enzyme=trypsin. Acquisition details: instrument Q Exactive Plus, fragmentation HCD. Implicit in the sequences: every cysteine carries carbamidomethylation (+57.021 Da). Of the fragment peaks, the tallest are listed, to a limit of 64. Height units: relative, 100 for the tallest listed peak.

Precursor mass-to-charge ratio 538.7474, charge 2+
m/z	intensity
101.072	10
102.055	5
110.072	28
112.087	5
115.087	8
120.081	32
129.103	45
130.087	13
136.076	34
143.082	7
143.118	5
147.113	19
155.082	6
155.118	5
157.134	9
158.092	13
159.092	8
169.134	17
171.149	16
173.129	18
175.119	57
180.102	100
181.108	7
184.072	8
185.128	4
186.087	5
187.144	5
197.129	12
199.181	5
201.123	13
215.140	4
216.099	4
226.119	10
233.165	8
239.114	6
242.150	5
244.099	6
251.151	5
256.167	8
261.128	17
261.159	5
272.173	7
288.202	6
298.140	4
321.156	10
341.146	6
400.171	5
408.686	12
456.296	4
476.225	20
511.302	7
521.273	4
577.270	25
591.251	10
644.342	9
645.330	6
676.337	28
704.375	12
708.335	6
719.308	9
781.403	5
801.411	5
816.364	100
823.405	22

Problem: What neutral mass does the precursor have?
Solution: First m/z − 1.00728, then × 2: 1075.480 Da.

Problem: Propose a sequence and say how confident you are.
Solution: LM(ox)PQDWDR
ID confidence: 99%

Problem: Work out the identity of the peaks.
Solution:
101.07,imm Q
112.09,imm R-NH3
158.09,y1-NH3
159.09,imm W
175.12,y1
197.13,b2-CH4SO
261.13,b2
341.15,PQD internal
400.17,y6-NH3++
408.69,y6++
476.23,y3
591.25,y4
719.31,y5
816.36,y6

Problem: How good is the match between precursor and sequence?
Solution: Error in ppm: +4.2 (calculated m/z 538.7451).

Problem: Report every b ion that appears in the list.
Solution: b2.

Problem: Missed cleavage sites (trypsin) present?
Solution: No missed sites.

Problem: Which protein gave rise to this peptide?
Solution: Parafibromin (CDC73, Q6P1J9), residues 434 to 441.